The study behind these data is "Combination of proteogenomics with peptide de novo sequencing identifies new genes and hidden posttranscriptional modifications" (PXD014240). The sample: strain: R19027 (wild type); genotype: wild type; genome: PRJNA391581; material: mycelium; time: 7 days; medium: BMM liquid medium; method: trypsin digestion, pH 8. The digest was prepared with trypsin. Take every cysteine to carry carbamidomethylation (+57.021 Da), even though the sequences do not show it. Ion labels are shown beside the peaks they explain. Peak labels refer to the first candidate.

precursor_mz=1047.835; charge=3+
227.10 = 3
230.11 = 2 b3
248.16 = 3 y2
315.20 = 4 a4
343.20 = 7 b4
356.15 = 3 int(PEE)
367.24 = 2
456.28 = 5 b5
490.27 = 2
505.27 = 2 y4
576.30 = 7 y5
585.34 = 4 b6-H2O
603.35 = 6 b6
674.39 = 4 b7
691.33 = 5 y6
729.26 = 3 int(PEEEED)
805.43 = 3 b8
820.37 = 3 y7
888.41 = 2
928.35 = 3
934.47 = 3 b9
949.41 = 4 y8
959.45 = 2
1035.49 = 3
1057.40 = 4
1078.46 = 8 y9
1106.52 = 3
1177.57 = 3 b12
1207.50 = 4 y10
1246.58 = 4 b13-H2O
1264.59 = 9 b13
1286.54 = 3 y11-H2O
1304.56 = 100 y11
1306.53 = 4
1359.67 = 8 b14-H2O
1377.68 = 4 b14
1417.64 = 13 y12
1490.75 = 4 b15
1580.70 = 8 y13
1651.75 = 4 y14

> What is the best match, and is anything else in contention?
ASAILFAMEGADSLIAYLPEEEEDAQETK
Reliability: very strong, 99%

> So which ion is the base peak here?
The ion y11 accounts for m/z 1304.56: the last 11 residues (PEEEEDAQETK), charge 1+.

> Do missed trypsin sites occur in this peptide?
It has none.